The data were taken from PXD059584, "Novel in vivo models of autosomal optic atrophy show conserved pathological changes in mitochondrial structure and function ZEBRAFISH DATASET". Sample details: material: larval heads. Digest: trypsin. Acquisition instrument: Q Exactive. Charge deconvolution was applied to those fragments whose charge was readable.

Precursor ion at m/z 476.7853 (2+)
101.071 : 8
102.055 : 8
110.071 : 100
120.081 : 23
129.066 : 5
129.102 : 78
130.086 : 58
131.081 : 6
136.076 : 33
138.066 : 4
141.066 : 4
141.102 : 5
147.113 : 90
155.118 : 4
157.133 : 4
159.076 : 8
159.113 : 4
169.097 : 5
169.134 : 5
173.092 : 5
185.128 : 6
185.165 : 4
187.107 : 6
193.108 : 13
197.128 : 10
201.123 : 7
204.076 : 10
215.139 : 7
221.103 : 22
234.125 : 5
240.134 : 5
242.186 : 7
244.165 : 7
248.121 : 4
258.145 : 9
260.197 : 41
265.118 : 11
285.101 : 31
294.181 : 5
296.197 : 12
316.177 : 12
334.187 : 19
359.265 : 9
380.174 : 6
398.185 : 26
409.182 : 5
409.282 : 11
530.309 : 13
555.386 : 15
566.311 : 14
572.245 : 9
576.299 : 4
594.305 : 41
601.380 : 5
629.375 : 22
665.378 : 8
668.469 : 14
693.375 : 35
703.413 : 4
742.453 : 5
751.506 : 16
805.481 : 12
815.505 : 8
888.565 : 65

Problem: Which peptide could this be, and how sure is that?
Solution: HM(ox)LPVVLK (prob. 99%)

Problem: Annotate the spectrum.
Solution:
- 110.071: immonium H
- 129.102: y1-H2O
- 130.086: y1-NH3
- 147.113: y1
- 169.134: int PV-CO
- 197.128: int PV
- 221.103: b2-CH4SO
- 242.186: y2-H2O
- 248.121: b4²⁺
- 260.197: y2
- 285.101: b2
- 296.197: int PVV
- 334.187: b3-CH4SO
- 359.265: y3
- 380.174: b3-H2O
- 398.185: b3
- 409.282: int LPVV
- 530.309: b5-CH4SO
- 555.386: y5
- 566.311: a5
- 576.299: b5-H2O
- 594.305: b5
- 629.375: b6-CH4SO
- 665.378: a6
- 668.469: y6
- 693.375: b6
- 751.506: y7-CH4SO
- 815.505: y7